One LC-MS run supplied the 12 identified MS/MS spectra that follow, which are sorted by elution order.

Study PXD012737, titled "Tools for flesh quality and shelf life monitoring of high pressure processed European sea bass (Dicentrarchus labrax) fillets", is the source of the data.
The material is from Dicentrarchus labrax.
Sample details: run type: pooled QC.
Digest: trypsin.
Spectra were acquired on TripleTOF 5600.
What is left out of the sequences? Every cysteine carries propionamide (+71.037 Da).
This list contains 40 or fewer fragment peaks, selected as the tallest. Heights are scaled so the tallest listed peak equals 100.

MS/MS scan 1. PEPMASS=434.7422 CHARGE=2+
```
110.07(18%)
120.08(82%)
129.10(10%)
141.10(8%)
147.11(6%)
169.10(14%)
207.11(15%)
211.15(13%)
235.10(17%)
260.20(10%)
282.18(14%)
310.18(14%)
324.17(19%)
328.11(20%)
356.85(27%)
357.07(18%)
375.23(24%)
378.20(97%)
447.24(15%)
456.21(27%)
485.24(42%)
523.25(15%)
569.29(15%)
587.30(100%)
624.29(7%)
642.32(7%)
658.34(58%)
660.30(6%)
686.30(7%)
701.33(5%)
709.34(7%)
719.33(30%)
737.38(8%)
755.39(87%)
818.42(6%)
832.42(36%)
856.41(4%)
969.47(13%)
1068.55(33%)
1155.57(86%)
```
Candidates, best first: {"IPAPDDKI": "confident, 99%"}
Bonds covered: 6 of 7
Neutral mass: 867.470 Da
Assigned peaks: 141.10 (internal-PA-CO) | 169.10 (internal-PA) | 211.15 (b2) | 260.20 (y2) | 282.18 (b3) | 328.11 (internal-PDD) | 375.23 (y3) | 378.20 (y7++) | 456.21 (internal-PDDK) | 569.29 (y5-H2O) | 587.30 (y5) | 658.34 (y6) | 737.38 (b7) | 755.39 (y7)

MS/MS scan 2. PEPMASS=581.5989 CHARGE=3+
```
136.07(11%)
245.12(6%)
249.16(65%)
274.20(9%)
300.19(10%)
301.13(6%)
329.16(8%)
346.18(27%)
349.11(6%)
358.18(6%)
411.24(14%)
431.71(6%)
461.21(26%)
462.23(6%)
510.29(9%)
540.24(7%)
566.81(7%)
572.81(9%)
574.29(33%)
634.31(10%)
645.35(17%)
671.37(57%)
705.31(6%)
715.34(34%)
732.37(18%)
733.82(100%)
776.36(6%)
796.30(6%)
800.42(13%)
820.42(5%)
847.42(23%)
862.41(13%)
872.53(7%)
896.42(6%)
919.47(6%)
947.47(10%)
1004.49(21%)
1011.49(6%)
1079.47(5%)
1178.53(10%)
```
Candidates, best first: {"YIGGCCGFEPYHVR": "confident, 99%"}
Bonds covered: 8 of 13
Neutral mass: 1741.775 Da
Assigned peaks: 136.07 (imm(Y)) | 249.16 (a2) | 301.13 (internal-YH) | 411.24 (y3) | 671.37 (y5) | 705.31 (y11++) | 733.82 (y12++) | 796.30 (b7) | 800.42 (y6) | 947.47 (y7) | 1004.49 (y8) | 1178.53 (y9)

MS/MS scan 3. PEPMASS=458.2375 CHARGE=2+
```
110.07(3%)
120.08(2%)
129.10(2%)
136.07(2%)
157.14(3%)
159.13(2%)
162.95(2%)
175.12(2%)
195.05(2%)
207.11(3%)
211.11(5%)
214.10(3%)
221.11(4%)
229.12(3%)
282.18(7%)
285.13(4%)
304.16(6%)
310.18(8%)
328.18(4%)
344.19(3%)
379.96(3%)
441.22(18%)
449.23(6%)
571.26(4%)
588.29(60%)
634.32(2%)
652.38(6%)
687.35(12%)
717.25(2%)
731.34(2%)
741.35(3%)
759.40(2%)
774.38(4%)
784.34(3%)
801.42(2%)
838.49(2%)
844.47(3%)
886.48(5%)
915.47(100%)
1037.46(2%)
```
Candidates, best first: {"VEVFHER": "fairly confident, 95%"}
Bonds covered: 5 of 6
Protein match: Scavenger receptor class A member 5 (SCARA5, A0A8P4GQY1)
Neutral mass: 914.460 Da
Assigned peaks: 110.07 (imm(H)) | 120.08 (imm(F)) | 175.12 (y1) | 211.11 (b2-H2O) | 229.12 (b2) | 285.13 (internal-FH) | 304.16 (y2) | 310.18 (b3-H2O) | 328.18 (b3) | 344.19 (y5++) | 441.22 (y3) | 449.23 (p-H2O++) | 571.26 (y4-NH3) | 588.29 (y4) | 687.35 (y5) | 741.35 (b6)

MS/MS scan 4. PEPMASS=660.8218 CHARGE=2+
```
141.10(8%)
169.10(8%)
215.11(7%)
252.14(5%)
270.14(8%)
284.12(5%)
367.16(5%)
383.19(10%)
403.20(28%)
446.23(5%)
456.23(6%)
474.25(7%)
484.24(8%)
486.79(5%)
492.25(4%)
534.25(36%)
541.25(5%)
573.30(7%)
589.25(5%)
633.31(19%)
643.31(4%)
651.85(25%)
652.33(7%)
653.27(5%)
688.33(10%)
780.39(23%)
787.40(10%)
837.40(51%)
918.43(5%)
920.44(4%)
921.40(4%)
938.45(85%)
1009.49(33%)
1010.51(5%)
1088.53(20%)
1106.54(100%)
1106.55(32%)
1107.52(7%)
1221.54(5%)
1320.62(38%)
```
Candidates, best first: {"VDPATGFVMGGNR": "confident, 99%"}
Bonds covered: 9 of 12
Protein match: Glycogen debranching enzyme (agla, A0A8C4DB78)
Neutral mass: 1319.629 Da
Assigned peaks: 169.10 (internal-PA) | 215.11 (b2) | 270.14 (internal-PAT) | 383.19 (b4) | 403.20 (y4) | 484.24 (b5) | 534.25 (y5) | 541.25 (b6) | 573.30 (internal-PATGFV) | 633.31 (y6) | 688.33 (b7) | 780.39 (y7) | 787.40 (b8) | 837.40 (y8) | 918.43 (b9) | 920.44 (y9-H2O) | 938.45 (y9) | 1009.49 (y10) | 1088.53 (y11-H2O) | 1106.54 (y11) | 1221.54 (y12)

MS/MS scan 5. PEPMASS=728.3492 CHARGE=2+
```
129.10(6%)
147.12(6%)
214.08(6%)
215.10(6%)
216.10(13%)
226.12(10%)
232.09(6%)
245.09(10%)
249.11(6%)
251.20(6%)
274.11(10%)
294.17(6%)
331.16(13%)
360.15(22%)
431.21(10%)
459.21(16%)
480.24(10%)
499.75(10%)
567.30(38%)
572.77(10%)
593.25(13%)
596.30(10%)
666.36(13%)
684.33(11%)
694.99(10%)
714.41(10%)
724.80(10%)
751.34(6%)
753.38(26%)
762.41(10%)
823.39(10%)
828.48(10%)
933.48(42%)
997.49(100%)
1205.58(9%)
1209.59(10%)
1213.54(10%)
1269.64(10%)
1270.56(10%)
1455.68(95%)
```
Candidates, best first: {"VSGSQPM(+15.99)SVSWFK": "fairly confident, 90%"}
Bonds covered: 6 of 12
Protein match: Ig-like domain-containing protein (A0A8P4GEM9)
Neutral mass: 1454.684 Da
Assigned peaks: 129.10 (y1-H2O) | 214.08 (internal-SGS-H2O) | 226.12 (b3-H2O) | 232.09 (internal-SGS) | 294.17 (y2) | 331.16 (b4) | 360.15 (internal-SGSQ) | 459.21 (b5) | 567.30 (y4) | 666.36 (y5) | 753.38 (y6) | 933.48 (y8-CH4SO) | 997.49 (y8) | 1205.58 (y11-CH4SO) | 1455.68 (p)

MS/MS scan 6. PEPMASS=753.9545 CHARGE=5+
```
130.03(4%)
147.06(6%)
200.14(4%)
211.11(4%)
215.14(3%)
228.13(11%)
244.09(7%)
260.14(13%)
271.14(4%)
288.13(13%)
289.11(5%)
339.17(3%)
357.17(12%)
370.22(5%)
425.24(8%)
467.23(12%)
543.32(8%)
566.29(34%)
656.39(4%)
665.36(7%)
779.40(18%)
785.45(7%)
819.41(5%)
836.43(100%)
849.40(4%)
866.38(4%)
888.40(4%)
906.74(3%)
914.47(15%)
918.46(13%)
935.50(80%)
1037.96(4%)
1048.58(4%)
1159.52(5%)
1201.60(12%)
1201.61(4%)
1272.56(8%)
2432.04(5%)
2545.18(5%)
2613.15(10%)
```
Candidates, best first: {"LNELNDEQYHIMHQHQEQAANCIVGNVVYER": "fairly confident, 90%"}
Bonds covered: 10 of 30
Protein match: Glycogen debranching enzyme (agla, A0A8C4DB78)
Neutral mass: 3764.736 Da
Assigned peaks: 200.14 (a2) | 211.11 (b2-NH3) | 228.13 (b2) | 244.09 (internal-NE) | 271.14 (internal-QAA) | 339.17 (b3-H2O) | 357.17 (b3) | 467.23 (y3) | 566.29 (y4) | 665.36 (y5) | 779.40 (y6) | 819.41 (y7-NH3) | 836.43 (y7) | 906.74 (b22+++) | 918.46 (y8-NH3) | 935.50 (y8) | 1048.58 (y9) | 1272.56 (b21++)

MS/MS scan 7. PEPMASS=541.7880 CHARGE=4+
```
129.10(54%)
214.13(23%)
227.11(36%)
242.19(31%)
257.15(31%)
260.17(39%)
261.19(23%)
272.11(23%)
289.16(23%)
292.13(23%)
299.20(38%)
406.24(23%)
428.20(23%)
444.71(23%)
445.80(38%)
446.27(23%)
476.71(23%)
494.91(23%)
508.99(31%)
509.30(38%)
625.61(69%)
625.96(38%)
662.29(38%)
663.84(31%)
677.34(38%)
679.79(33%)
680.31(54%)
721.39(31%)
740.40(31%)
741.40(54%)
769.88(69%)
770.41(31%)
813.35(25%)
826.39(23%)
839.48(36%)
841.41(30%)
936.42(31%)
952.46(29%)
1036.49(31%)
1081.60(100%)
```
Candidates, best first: {"IKPCIGGVILFHETM(+15.99)YQK": "fairly confident, 90%"}
Bonds covered: 6 of 17
Neutral mass: 2163.123 Da
Assigned peaks: 129.10 (y1-H2O) | 242.19 (b2) | 257.15 (b4++) | 476.71 (y7++) | 740.40 (b7) | 769.88 (y13++) | 839.48 (b8)

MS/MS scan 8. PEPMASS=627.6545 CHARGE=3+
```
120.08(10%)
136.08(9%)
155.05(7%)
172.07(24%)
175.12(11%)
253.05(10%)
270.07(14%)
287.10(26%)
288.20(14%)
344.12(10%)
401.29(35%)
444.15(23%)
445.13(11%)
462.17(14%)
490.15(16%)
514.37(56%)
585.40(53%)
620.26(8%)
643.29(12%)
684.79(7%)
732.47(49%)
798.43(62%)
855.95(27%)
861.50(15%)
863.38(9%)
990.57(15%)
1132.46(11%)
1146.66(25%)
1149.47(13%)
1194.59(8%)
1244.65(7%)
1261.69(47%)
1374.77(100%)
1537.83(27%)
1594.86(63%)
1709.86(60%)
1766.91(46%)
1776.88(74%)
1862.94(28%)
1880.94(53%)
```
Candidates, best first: {"NGDGYIDREEFALIIR": "confident, 99%"}
Bonds covered: 13 of 15
Protein match: Troponin C, skeletal muscle (tnnc2.2, A0A8C4NRD4)
Neutral mass: 1879.942 Da
Assigned peaks: 120.08 (imm(F)) | 155.05 (b2-NH3) | 172.07 (b2) | 270.07 (b3-NH3) | 287.10 (b3) | 288.20 (y2) | 344.12 (b4) | 401.29 (y3) | 490.15 (b5-NH3) | 514.37 (y4) | 585.40 (y5) | 620.26 (b6) | 732.47 (y6) | 990.57 (y8) | 1132.46 (b10-NH3) | 1146.66 (y9) | 1149.47 (b10) | 1244.65 (y10-NH3) | 1261.69 (y10) | 1374.77 (y11) | 1537.83 (y12) | 1594.86 (y13) | 1709.86 (y14) | 1766.91 (y15) | 1880.94 (p)

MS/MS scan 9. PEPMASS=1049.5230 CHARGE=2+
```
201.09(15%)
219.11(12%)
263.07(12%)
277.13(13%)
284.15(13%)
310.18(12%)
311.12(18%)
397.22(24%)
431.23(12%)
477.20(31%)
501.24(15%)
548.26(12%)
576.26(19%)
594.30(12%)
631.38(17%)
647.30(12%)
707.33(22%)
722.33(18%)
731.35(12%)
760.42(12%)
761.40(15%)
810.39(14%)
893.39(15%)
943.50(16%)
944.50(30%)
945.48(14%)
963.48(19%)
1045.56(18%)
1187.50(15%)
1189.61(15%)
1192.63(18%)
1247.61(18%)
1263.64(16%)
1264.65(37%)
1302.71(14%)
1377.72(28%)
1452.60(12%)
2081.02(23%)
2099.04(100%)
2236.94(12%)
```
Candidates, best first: {"YMSSGPVLAM(+15.99)VWEGQSIVK": "fairly confident, 90%"}
Bonds covered: 5 of 18
Protein match: Nucleoside diphosphate kinase B (LOC127374644, A0A8C4HBL2)
Neutral mass: 2097.031 Da
Assigned peaks: 631.38 (y6) | 722.33 (b7) | 760.42 (y7) | 1045.56 (y9) | 1263.64 (y11)

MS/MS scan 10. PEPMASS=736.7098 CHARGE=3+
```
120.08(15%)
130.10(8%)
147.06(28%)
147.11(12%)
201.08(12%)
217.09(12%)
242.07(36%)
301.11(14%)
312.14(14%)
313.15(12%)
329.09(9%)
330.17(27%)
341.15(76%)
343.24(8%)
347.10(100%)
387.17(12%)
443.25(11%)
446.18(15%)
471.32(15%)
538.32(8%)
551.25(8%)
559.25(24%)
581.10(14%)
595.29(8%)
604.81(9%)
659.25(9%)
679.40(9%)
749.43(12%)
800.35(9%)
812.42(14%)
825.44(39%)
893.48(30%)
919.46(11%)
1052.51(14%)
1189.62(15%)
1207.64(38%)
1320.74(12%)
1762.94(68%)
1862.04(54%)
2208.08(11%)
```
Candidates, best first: {"DGCVLSELINSLYSGDKPVK": "fairly confident, 90%"}
Bonds covered: 9 of 19
Protein match: Transgelin (tagln, A0A8P4GMC9)
Neutral mass: 2207.108 Da
Assigned peaks: 147.11 (y1) | 329.09 (b3-H2O) | 330.17 (internal-LSE) | 343.24 (y3) | 347.10 (b3) | 443.25 (internal-LSEL) | 446.18 (b4) | 471.32 (y4) | 559.25 (b5) | 825.44 (y15++) | 893.48 (y8) | 1189.62 (y11-H2O) | 1207.64 (y11) | 1320.74 (y12) | 1762.94 (y16) | 1862.04 (y17)

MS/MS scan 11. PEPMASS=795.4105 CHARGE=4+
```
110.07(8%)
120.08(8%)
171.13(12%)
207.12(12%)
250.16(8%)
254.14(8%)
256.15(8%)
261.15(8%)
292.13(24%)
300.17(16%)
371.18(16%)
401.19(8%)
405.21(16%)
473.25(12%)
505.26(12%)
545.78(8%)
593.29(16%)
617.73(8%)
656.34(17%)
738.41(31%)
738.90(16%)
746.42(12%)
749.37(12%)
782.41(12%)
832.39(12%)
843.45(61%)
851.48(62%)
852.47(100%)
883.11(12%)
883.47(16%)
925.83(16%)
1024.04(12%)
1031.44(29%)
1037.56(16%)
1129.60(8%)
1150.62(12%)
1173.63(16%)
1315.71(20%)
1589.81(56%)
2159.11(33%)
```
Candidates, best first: {"YAGLQGLMSVLADIRPNNDLGHPVCANLR": "fairly confident, 90%"}
Bonds covered: 7 of 28
Protein match: Glycogen debranching enzyme (agla, A0A8C4DB78)
Neutral mass: 3177.613 Da
Assigned peaks: 110.07 (imm(H)) | 207.12 (a2) | 292.13 (b3) | 371.18 (internal-PVC) | 405.21 (b4) | 782.41 (y21+++) | 843.45 (y7) | 1129.60 (y20++) | 1150.62 (y10) | 1589.81 (p++) | 2159.11 (y19)

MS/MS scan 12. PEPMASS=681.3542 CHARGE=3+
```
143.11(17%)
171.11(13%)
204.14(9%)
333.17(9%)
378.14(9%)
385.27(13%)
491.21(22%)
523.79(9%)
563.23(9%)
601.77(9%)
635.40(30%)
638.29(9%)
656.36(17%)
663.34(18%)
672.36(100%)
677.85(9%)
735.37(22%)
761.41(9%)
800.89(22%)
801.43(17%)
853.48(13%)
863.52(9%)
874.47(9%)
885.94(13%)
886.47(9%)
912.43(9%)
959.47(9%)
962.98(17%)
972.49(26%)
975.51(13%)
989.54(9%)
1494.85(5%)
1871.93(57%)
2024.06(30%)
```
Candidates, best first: {"VATGIMDLEHTITDVIEGK": "fairly confident, 90%"}
Bonds covered: 8 of 18
Protein match: Titin (A0A8P4FY84)
Neutral mass: 2041.041 Da
Assigned peaks: 143.11 (a2) | 171.11 (b2) | 204.14 (y2) | 333.17 (y3) | 735.37 (y13++) | 761.41 (y7) | 800.89 (y14++) | 874.47 (y8) | 885.94 (y16++) | 912.43 (b9-H2O) | 962.98 (y18-H2O++) | 1871.93 (y17)